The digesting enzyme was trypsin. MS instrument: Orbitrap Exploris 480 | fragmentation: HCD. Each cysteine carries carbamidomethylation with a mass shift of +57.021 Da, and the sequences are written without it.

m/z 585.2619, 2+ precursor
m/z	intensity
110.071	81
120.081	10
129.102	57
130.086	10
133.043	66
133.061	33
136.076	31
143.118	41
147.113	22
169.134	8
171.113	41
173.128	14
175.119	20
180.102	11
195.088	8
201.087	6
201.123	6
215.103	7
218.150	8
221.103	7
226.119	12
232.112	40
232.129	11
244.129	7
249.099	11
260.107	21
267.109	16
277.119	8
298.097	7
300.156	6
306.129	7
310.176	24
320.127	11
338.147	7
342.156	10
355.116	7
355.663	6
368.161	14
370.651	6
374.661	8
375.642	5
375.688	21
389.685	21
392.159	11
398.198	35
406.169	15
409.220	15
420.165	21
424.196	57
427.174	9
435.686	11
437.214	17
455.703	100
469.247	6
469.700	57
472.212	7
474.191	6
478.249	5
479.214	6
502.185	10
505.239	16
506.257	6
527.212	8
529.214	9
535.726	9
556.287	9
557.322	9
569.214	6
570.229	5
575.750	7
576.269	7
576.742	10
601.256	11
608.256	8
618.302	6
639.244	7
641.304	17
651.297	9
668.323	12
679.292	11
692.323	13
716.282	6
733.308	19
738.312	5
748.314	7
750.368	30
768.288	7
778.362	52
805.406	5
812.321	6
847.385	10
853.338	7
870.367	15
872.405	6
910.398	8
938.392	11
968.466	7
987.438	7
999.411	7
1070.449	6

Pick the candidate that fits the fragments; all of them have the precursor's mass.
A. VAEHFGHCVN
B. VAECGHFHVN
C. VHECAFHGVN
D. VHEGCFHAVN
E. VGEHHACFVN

Answer: A, VAEHFGHCVN. Compare the matched b and y ions: 18 for A, 11 for B, 6 for C, 6 for D and 6 for E.

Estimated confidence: confident
Annotation: 133.061 y1 | 232.129 y2 | 392.159 y3 | 529.214 y4 | 733.308 y6 | 870.367 y7 | 435.686 y7++ | 999.411 y8 | 1070.449 y9 | 535.726 y9++ | 171.113 b2 | 300.156 b3 | 437.214 b4 | 641.304 b6 | 778.362 b7 | 389.685 b7++ | 938.392 b8 | 469.700 b8++ | 215.103 y2-NH3 | 569.214 y5-NH3 | 716.282 y6-NH3 | 853.338 y7-NH3 | 427.174 y7-NH3++ | 527.212 y9-NH3++ | 143.118 a2 | 409.220 a4 | 750.368 a7 | 910.398 a8 | 576.742 precursor-NH3++ | 338.147 int AEH | 342.156 int HFG | 355.116 int GHC | 479.214 int HFGH | 502.185 int FGHC | 110.071 immonium H | 120.081 immonium F | 133.043 immonium C(cam)